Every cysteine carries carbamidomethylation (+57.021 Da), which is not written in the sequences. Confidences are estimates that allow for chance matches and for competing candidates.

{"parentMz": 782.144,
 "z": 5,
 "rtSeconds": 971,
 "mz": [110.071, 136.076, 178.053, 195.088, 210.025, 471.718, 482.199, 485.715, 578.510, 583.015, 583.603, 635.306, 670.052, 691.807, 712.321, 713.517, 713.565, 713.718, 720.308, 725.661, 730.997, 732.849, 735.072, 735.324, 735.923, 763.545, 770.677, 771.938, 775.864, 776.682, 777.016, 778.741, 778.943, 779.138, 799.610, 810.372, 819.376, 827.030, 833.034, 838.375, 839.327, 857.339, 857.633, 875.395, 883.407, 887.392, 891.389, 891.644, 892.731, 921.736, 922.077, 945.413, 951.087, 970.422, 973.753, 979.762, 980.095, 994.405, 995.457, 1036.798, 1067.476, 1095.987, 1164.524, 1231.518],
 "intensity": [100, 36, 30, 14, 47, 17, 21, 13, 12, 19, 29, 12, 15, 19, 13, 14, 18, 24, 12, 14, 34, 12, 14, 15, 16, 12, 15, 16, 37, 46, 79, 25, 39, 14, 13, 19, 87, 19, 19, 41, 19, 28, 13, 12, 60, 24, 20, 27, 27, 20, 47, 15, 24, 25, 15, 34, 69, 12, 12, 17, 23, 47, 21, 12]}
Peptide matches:
1. SEQHGSSSGLSSSYGQHGSGSHQSSGHGRQGSGSGHSPSR 90%
Modified residues: none
Chemical formula: C152H232N60O63
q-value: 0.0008
Protein match: Hornerin (HRNR, Q86YZ3)
Observed mass: 3905.684 Da
Residues the ladder does not order: S1-H4, G5-G9, G15-Q16, S19-G20, S21-H22, S25-H27, G28-R40
Peaks accounted for:
110.071	imm(H)
136.076	imm(Y)
195.088	int. HG
482.199	b4
485.715	b10++
635.306	y13++
730.997	y23+++
775.864	y16++
776.682	y24+++
777.016	y24+++ M+1
778.741	prec-NH3^5
778.943	prec-NH3^5 M+1
779.138	prec-NH3^5 M+2
810.372	y17-H2O++
819.376	y17++
838.375	y26+++
839.327	b9-H2O
857.339	b9
883.407	y18++
892.731	y27+++
921.736	y28+++
922.077	y28+++ M+1
970.422	b10
979.762	y30+++
980.095	y30+++ M+1
994.405	b21-NH3++
995.457	y20++
1067.476	y22++
1095.987	y23++
1164.524	y24++
1231.518	b13

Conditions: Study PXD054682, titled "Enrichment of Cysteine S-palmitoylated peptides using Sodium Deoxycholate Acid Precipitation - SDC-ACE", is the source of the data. Species listed for the study: Acyrthosiphon pisum and Mus musculus. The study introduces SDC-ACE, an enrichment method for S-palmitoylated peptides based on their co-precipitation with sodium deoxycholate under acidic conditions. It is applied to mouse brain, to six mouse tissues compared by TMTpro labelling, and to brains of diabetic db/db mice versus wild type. The sample: material: tissue membrane protein fraction (pooled TMT mix of six tissues); tmt channels: kidney, heart, brain, liver, brown adipose tissue, white adipose tissue (2 replicates each), tissue mixture; extract: SDC-ACE enriched de-palmitoylated peptides; method: TMTpro labelling, high pH RP fractionation, Orbitrap Exploris 480, HCD; fraction: high pH fraction 03. Cleavage enzyme: trypsin. Fragmentation by HCD.